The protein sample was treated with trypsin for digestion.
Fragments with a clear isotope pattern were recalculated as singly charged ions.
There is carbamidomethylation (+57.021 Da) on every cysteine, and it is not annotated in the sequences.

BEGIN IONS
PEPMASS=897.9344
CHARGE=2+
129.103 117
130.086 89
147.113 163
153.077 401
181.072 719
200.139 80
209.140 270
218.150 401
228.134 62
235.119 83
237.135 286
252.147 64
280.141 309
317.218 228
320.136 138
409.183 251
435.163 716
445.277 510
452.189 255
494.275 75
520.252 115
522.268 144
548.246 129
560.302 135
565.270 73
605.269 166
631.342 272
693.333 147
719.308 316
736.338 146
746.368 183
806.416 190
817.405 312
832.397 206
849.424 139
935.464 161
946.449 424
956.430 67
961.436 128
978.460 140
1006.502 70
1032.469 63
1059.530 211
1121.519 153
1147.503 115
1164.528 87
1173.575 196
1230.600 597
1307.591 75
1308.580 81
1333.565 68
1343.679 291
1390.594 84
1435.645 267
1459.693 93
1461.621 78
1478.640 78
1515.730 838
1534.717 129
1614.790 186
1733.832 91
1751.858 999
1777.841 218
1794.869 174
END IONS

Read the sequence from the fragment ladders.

The neutral mass calculated from the precursor m/z 897.9344 and charge 2+ is 1793.854 Da.

y ladder, starting at 19.018 for water plus a proton, read from the C-terminus:
y1 147.113: +128.095 = K
y2 218.150: +71.037 = A
y3 317.218: +99.068 = V
y? 445.277: +128.059 = a gap, perhaps Q, or A + G
y? 560.302: +115.025 = D
y? 631.342: +71.040 = A
y? 746.368: +115.026 = D
y? 817.405: +71.037 = A
y? 946.449: +129.044 = E
y? 1059.530: +113.081 = L/I
y? 1173.575: +114.045 = N
y? 1230.600: +57.025 = G
y? 1343.679: +113.079 = L/I
y? 1515.730: +172.051 = a gap, perhaps D + G
y? 1614.790: +99.060 = V
Taking the last y ion from MH+ leaves 180.07 = H with the terminal +43.01

b series read N-terminus first; origin at a proton (1.007):
b1 181.072: +180.065 = H with the terminal +43.01
b2 280.141: +99.069 = V
b4 452.189: +172.048 = a gap, perhaps D + G
b5 565.270: +113.081 = L/I
b7 736.338: +171.068 = a gap, perhaps G + N
b8 849.424: +113.086 = L/I
b9 978.460: +129.036 = E
b? 1164.528: +186.068 = a gap, perhaps W, or A + D, or E + G
b? 1478.640: +314.112 = an unassigned stretch
Step from the final b ion to the whole peptide (MH+ - H2O): 298.21 = an unassigned stretch

What the steps support is [Carbamyl]-HV[172.048]LGNLEADAD[128.059]VAK; they leave the rest open. Each L may be isoleucine.

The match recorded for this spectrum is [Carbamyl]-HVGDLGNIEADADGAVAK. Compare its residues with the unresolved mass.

172.048: GD, 172.048 by calculation
128.059: GA, 128.059 by calculation
Peptide mass: 1793.854 Da (calculated).

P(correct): 85%
Fragment matches: 147.113 y1 | 218.150 y2 | 317.218 y3 | 445.277 y5 | 560.302 y6 | 631.342 y7 | 746.368 y8 | 817.405 y9 | 946.449 y10 | 1059.530 y11 | 1173.575 y12 | 1230.600 y13 | 1343.679 y14 | 1515.730 y16 | 1614.790 y17 | 181.072 b1 | 280.141 b2 | 452.189 b4 | 565.270 b5 | 736.338 b7 | 849.424 b8 | 978.460 b9 | 1164.528 b11 | 1478.640 b15 | 129.103 y1-H2O | 130.086 y1-NH3 | 200.139 y2-H2O | 719.308 b7-NH3 | 832.397 b8-NH3 | 961.436 b9-NH3 | 1032.469 b10-NH3 | 1147.503 b11-NH3 | 1333.565 b13-NH3 | 1390.594 b14-NH3 | 1461.621 b15-NH3 | 153.077 a1 | 252.147 a2 | 1794.869 parent | 228.134 internal NI